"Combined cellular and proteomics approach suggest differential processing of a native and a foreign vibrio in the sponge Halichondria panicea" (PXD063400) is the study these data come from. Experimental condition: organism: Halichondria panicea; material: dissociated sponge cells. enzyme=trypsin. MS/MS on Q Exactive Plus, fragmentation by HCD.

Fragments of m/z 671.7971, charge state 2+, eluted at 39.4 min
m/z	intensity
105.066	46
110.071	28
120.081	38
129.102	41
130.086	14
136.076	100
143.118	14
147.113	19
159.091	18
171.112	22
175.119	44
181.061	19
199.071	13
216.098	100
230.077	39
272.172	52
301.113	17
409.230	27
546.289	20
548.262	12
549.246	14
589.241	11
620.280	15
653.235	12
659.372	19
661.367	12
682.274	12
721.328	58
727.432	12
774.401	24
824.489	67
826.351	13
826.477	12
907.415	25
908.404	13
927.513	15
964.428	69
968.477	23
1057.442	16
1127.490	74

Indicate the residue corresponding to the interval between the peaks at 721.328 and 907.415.
Spacing 186.087 -> tryptophan (W), residue mass 186.079.

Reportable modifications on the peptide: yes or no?
No, none to report.

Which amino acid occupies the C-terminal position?
Arginine (R).

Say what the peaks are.
- 175.12: y1+
- 549.25: y4+
- 620.28: y5+
- 721.33: y6+
- 907.42: y7+
- 964.43: y8+
- 1127.49: y9+
- 216.10: b2+
- 199.07: b2-NH3+
- 136.08: imm. Y
- 159.09: imm. W

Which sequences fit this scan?
SQYGWTANMER 99%

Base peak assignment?
The identity of the m/z 216.098 peak is b2+: the first 2 residues (SQ), charge 1+.